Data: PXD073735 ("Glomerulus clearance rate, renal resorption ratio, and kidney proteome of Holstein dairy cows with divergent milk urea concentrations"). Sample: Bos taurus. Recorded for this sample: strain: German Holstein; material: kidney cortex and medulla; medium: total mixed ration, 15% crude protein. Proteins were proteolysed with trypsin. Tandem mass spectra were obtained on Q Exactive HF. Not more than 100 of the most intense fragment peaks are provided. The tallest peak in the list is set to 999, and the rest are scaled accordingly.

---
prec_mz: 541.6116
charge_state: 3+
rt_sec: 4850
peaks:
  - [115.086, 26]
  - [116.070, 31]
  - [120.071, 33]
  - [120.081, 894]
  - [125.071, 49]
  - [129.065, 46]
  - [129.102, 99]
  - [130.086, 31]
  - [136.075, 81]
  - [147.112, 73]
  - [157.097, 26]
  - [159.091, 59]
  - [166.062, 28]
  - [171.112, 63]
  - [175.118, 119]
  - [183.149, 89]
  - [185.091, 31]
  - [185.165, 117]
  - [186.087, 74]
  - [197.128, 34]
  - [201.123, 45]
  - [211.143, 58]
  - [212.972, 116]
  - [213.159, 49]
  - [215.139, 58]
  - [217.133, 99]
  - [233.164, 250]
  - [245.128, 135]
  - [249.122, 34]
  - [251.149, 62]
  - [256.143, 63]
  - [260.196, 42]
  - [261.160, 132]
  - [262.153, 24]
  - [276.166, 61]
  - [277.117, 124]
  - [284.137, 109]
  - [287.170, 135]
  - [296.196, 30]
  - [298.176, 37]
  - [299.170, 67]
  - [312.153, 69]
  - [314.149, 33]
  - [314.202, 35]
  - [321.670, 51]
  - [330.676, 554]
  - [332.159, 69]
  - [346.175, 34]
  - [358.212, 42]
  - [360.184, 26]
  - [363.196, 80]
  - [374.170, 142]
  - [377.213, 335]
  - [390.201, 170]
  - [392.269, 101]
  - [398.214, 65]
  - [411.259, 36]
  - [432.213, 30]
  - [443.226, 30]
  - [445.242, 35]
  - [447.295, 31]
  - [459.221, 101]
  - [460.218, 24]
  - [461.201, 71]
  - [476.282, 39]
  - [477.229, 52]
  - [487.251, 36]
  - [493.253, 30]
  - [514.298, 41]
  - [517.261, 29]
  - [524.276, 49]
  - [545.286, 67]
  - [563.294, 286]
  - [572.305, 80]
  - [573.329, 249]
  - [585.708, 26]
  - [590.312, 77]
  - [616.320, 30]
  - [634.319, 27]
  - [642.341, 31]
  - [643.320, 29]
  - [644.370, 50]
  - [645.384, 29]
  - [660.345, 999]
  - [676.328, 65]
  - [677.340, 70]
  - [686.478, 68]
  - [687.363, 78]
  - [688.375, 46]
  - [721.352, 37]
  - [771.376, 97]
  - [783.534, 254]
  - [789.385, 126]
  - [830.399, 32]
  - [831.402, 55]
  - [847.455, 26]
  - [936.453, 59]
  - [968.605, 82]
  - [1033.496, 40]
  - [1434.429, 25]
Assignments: [(660.35, "y5"), (120.08, "imm(F)"), (330.68, "y5++"), (377.21, "y3"), (563.29, "y4"), (233.16, "a2"), (390.20, "b3"), (374.17, "internal-PFE"), (245.13, "internal-PF"), (261.16, "b2"), (789.39, "y6"), (277.12, "internal-FE"), (175.12, "y1"), (284.14, "internal-PW"), (217.13, "internal-PF-CO"), (771.38, "y6-H2O"), (572.31, "b5-H2O"), (687.36, "b6"), (590.31, "b5"), (461.20, "internal-SPFE"), (332.16, "internal-SPF"), (545.29, "y4-H2O"), (256.14, "internal-PW-CO"), (276.17, "y2"), (936.45, "y7"), (159.09, "imm(W)"), (477.23, "internal-FEIS"), (321.67, "y5-H2O++"), (201.12, "internal-IS"), (1033.50, "y8"), (298.18, "internal-ISP"), (445.24, "internal-ISPF"), (249.12, "internal-FE-CO"), (314.15, "internal-SPF-H2O"), (185.09, "internal-SP"), (642.34, "y5-H2O"), (517.26, "y8++"), (643.32, "y5-NH3"), (157.10, "internal-SP-CO"), (360.18, "y3-NH3"), (460.22, "y7-NH3++")]
Matches:
1. LFEISPFEPWTTR: high
Modifications: none; Source protein: NADH dehydrogenase [ubiquinone] 1 alpha subcomplex subunit 9, mitochondrial (NDUFA9, P34943); Residues: 304-316; Measured neutral mass: 1621.813 Da